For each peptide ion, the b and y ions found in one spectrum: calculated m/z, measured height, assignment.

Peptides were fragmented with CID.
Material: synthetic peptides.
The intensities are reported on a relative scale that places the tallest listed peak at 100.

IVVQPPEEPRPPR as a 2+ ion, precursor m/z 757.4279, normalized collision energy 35
213.160  1 b2
272.172  1 y2
312.228  11 b3
369.224  21 y3
376.214  6 y6++
440.287  4 b4
440.735  4 y7++
489.262  6 y8++
525.326  3 y4
537.788  86 y9++
573.319  1 b10++
601.817  6 y10++
621.846  3 b11++
622.378  100 y5
634.392  4 b6
651.352  23 y11++
670.372  4 b12++
751.421  3 y6
763.435  1 b7
880.464  4 y7
892.477  25 b8
977.516  13 y8
989.530  1 b9
1074.569  62 y9
1145.631  33 b10
1202.628  2 y10
1242.684  1 b11
1301.696  3 y11
1339.737  5 b12
1400.765  1 y12

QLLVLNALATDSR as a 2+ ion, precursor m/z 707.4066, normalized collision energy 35
242.150  7 b2
262.151  20 y2
355.234  21 b3
367.196  2 y7++
377.178  10 y3
424.217  1 y8++
454.302  14 b4
478.226  32 y4
530.293  2 y10++
549.263  64 y5
567.386  9 b5
586.835  5 y11++
643.377  1 y12++
662.347  39 y6
681.429  8 b6
733.384  30 y7
752.466  8 b7
847.427  82 y8
865.551  12 b8
936.588  11 b9
960.511  100 y9
1037.635  4 b10
1059.579  40 y10
1152.662  6 b11
1172.663  28 y11
1239.694  1 b12
1285.747  1 y12

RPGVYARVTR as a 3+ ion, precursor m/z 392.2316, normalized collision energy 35
156.095  1 b3++
175.119  14 y1
188.121  1 y3++
254.161  2 b2
266.172  2 y4++
276.167  5 y2
287.161  4 b5++
301.690  1 y5++
311.183  5 b3
322.679  6 b6++
375.235  17 y3
383.222  7 y6++
400.730  4 b7++
410.251  13 b4
432.756  2 y7++
450.264  2 b8++
461.267  5 y8++
500.788  15 b9++
509.793  100 y9++
531.336  1 y4
573.314  6 b5
602.373  1 y5
644.352  3 b6
765.437  1 y6
921.526  1 y8
1018.579  1 y9

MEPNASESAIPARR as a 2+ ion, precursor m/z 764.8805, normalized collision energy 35
261.090  1 b2
331.220  1 y2
358.143  1 b3
385.735  2 y7++
402.257  1 y3
450.257  1 y8++
472.186  2 b4
493.773  2 y9++
499.310  7 y4
529.291  3 y10++
543.223  1 b5
586.313  2 y11++
612.394  2 y5
630.255  1 b6
634.839  100 y12++
683.431  3 y6
699.360  2 y13++
759.298  1 b7
770.463  4 y7
846.330  1 b8
899.506  2 y8
917.367  1 b9
986.538  1 y9
1030.451  2 b10
1057.575  1 y10
1127.504  1 b11
1171.618  1 y11
1198.541  1 b12
1268.671  1 y12
1354.642  5 b13
1397.713  1 y13

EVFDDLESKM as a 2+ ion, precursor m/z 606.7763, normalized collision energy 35
229.118  18 b2
278.153  31 y2
361.673  1 y6++
365.185  100 y3
376.187  5 b3
419.187  1 y7++
491.214  9 b4
492.721  79 y8++
494.228  87 y4
532.251  35 b9++
542.255  11 y9++
719.325  13 b6
722.339  43 y6
837.366  59 y7
848.367  27 b7
935.399  28 b8
984.434  98 y8
1063.494  59 b9
1083.503  1 y9

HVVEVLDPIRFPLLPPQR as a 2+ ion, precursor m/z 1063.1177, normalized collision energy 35
303.178  1 y2
336.203  2 b3
400.230  1 y3
465.246  7 b4
497.283  15 y4
562.340  1 y9++
564.314  12 b5
610.367  2 y5
653.369  1 b11++
667.409  86 y11++
677.398  9 b6
723.451  1 y6
758.438  1 b13++
781.464  1 y13++
792.425  64 b7
814.980  1 b14++
820.504  13 y7
830.998  13 y14++
863.506  1 b15++
889.478  1 b8
895.520  1 y15++
912.033  1 b16++
945.054  3 y16++
967.572  13 y8
994.588  2 y17++
1002.562  1 b9
1123.673  1 y9
1158.663  4 b10
1236.758  1 y10
1305.731  2 b11
1333.810  100 y11
1402.784  1 b12
1448.837  1 y12
1515.868  2 b13
1561.921  1 y13
1628.952  17 b14
1660.990  1 y14
1726.005  1 b15
1790.032  1 y15
1823.058  1 b16
1889.101  1 y16
1951.116  3 b17

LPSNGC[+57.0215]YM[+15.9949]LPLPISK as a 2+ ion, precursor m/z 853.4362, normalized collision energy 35
298.176  5 b3
347.229  3 y3
384.255  1 y7++
412.219  3 b4
444.282  74 y4
469.241  5 b5
539.304  3 y9++
557.366  6 y5
619.320  5 y10++
629.271  11 b6
647.830  6 y11++
654.419  74 y6
704.852  7 y12++
748.368  17 y13++
767.503  29 y7
792.334  22 b7
796.894  100 y14++
914.538  23 y8
939.370  19 b8
1052.454  35 b9
1077.601  19 y9
1149.507  5 b10
1237.632  9 y10
1262.591  65 b11
1294.653  15 y11
1359.644  4 b12
1408.696  12 y12
1472.728  16 b13
1495.728  12 y13
1559.760  6 b14
1592.781  1 y14

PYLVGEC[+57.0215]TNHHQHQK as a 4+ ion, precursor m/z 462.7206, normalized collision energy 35
147.113  1 y1
261.123  33 b2
270.648  2 y4++
272.140  1 y6+++
275.171  4 y2
310.155  1 y7+++
339.178  7 y5++
343.837  3 y8+++
374.207  44 b3
397.181  61 y9+++
407.707  13 y6++
412.230  5 y3
436.865  9 b11+++
440.195  10 y10+++
473.276  39 b4
492.225  27 y12+++
515.252  66 y8++
525.237  10 b13+++
529.920  100 y13+++
530.297  100 b5
540.289  4 y4
567.923  14 b14+++
584.274  28 y14+++
586.264  33 b10++
595.268  96 y9++
654.793  3 b11++
659.340  30 b6
677.348  5 y5
688.300  96 y11++
718.822  1 b12++
737.834  36 y12++
787.352  2 b13++
794.376  1 y13++
814.407  1 y6
819.371  1 b7
920.418  1 b8
928.450  1 y7

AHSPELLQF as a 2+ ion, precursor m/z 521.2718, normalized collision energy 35
166.086  12 y1
197.098  1 b4++
209.103  1 b2
294.145  22 y2
296.135  1 b3
318.161  1 b6++
374.703  36 b7++
393.188  1 b4
407.229  9 y3
438.732  100 b8++
485.753  1 y8++
635.315  19 b6
649.356  1 y5
746.408  2 y6
748.399  45 b7
833.440  1 y7
876.457  39 b8

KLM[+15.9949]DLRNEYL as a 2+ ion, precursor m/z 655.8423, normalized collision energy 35
242.186  5 b2
295.165  8 y2
309.170  1 b5++
387.221  1 b6++
389.222  3 b3
404.222  1 y6++
424.208  1 y3
444.242  7 b7++
504.249  52 b4
508.763  42 b8++
535.253  2 y8++
538.251  2 y4
590.295  97 b9++
591.795  8 y9++
617.333  4 b5
694.352  16 y5
773.434  7 b6
807.436  100 y6
887.477  3 b7
922.463  22 y7
1016.519  7 b8
1069.498  33 y8
1179.583  1 b9
1182.582  30 y9